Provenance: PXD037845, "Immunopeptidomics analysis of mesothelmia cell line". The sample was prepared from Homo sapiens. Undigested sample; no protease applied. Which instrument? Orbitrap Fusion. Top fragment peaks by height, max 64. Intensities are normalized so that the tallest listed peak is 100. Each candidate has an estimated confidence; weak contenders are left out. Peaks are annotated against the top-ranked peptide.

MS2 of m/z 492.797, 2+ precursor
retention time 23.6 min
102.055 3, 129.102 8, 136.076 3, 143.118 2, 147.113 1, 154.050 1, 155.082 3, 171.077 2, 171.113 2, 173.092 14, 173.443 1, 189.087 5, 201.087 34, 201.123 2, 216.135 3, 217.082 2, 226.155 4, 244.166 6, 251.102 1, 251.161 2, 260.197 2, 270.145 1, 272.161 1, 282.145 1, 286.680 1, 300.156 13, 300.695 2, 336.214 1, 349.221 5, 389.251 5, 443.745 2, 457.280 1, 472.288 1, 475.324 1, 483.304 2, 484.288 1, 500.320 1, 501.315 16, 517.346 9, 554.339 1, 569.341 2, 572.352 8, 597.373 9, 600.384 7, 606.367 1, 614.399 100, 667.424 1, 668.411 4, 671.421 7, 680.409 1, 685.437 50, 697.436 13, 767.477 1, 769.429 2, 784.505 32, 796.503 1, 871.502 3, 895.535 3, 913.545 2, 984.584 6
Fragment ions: 614.399 is y5 | 685.437 is y6 | 201.087 is b2 | 784.505 is y7 | 173.092 is a2 | 300.156 is b3 | 517.346 is y4 | 597.373 is y5-NH3 | 984.584 is precursor | 389.251 is y3 | 226.155 is int(PK) | 668.411 is y6-NH3 | 102.055 is immonium E | 895.535 is y8-H2O | 143.118 is int(VA-CO) | 483.304 is int(PKTR) | 171.113 is int(VA) | 913.545 is y8 | 272.161 is a3 | 500.320 is y4-NH3 | 457.280 is y8++ | 484.288 is precursor-NH3++ | 767.477 is y7-NH3 | 667.424 is y6-H2O | 282.145 is b3-H2O
Best match: AEVAPKTRL
Certainty: 99%
Chemical formula: C43H77N13O13
Cleavages seen: 6 of 8
Source protein: Nucleosome-remodeling factor subunit BPTF (BPTF, Q12830)